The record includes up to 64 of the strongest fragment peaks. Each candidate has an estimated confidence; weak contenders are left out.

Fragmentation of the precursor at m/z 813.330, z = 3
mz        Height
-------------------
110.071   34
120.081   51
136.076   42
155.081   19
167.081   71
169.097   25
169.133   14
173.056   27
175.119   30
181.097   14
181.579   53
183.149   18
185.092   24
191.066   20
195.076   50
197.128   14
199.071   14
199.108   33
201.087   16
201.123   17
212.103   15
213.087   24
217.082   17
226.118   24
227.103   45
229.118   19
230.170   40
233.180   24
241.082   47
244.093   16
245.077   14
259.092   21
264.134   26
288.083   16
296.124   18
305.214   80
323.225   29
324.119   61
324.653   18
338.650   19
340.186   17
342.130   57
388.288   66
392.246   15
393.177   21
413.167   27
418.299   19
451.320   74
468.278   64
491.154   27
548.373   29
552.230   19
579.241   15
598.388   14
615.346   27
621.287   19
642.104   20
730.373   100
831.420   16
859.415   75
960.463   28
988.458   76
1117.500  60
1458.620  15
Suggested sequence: [TMTpro]-YFDEEEPEDAPS[Phospho]PELDGD, high
Explained intensity: 43%; Cleavages seen: 8 of 17; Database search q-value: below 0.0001; Protein match: Coiled-coil domain-containing protein 97 (CCDC97, Q96F63); Species: Homo sapiens; Measured neutral mass: 2436.968 Da; Order not shown by the fragments: P7-D9, A10-D16, G17-D18
Peak annotations:
120.08,imm(F)
136.08,imm(Y)
173.06,y2-H2O
191.07,y2
288.08,y3-H2O
305.21,whole tag
324.12,PED-H2O internal
340.19,PEL internal
342.13,PED internal
413.17,PEDA internal
468.28,b1
491.15,PS[Phospho]PE internal
615.35,b2
730.37,b3
831.42,a4
859.42,b4
960.46,a5
988.46,b5
1117.50,b6
1458.62,b9

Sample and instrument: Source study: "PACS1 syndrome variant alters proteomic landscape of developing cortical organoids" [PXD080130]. The sample originates from Homo sapiens. Sample conditions: material: cortical organoids. The peptides result from digestion with trypsin. Fragmentation: HCD; instrument: Orbitrap Fusion Lumos.